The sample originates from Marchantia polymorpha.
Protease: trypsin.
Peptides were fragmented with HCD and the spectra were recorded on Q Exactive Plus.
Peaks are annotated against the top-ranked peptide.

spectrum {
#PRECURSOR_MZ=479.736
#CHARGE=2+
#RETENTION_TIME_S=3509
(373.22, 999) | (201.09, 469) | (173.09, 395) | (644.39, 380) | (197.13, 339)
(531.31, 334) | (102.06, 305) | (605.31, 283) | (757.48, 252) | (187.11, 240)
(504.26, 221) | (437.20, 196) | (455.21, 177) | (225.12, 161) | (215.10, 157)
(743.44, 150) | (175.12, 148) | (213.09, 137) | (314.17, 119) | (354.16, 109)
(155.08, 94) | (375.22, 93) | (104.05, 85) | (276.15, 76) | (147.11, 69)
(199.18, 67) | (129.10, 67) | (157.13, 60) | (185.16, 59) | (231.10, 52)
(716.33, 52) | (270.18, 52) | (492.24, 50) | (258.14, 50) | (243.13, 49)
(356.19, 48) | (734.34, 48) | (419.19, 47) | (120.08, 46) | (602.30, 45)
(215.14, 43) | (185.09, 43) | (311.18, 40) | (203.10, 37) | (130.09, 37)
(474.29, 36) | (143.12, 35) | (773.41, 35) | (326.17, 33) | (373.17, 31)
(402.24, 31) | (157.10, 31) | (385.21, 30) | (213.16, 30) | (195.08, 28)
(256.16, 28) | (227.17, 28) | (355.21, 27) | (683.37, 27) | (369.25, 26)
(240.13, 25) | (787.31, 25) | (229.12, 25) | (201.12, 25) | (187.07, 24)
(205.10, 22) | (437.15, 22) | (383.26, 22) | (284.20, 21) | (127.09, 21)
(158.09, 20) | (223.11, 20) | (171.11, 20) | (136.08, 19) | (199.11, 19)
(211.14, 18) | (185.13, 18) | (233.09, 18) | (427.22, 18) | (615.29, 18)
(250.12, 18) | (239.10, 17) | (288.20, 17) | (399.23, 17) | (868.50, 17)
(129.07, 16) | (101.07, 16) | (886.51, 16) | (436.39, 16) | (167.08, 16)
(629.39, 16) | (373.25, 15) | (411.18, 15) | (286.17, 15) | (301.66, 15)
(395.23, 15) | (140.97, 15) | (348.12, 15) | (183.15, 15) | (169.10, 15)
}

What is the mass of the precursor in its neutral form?
Result 957.457 Da; calc: (m/z − 1.00728) × 2.

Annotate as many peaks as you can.
y1 +R = 175.12; y3 +PT = 373.22; y4 +M = 504.26; y5 +T = 605.31; y6 +E = 734.34; b2 +(-17.03)-QL = 225.12; b3 +E = 354.16; b4 +T = 455.21; y1-17 = 158.09; y3-18 = 355.21; y3-17 = 356.19; y6-18 = 716.33; b4-18 = 437.20; a2 = 197.13; a3 = 326.17; a4 = 427.22; imm. Q = 101.07; imm. E = 102.06; imm. M = 104.05

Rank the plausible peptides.
(-17.03)-QLETMPTR
Match confidence: confident
Next best: none found
Looks chimeric with: AEILGVVEK, 2+, precursor 479.29. Ions: y1 = 147.11; b2 = 201.09; y2 = 276.15; b3 = 314.17; y3 = 375.22; y4 = 474.29; y5 = 531.31; y7 = 757.48